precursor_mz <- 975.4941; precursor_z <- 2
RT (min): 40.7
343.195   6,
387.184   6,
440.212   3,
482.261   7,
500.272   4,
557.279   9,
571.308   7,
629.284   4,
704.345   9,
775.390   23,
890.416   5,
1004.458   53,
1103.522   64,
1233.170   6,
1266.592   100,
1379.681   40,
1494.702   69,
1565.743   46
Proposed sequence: LASLADLYVNDAFGTAH[Oxidation]R
Probability: 70%
Could also be: none found
Observed mass: 1948.974 Da
Labelled peaks: 1266.592 -> y(11); 1494.702 -> y(13); 1103.522 -> y(10); 1004.458 -> y(9); 1565.743 -> y(14); 1379.681 -> y(12); 775.390 -> y(7); 557.279 -> y(5); 704.345 -> y(6); 571.308 -> b(6); 890.416 -> y(8)

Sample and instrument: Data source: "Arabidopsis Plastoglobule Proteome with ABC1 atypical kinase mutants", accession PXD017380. The sample was prepared from Arabidopsis thaliana. Recorded for this sample: strain: Col-0; time: 2.5 weeks growth; medium: soil, 16 hour photoperiod. Proteins were cut into peptides with trypsin. Recorded on Q Exactive.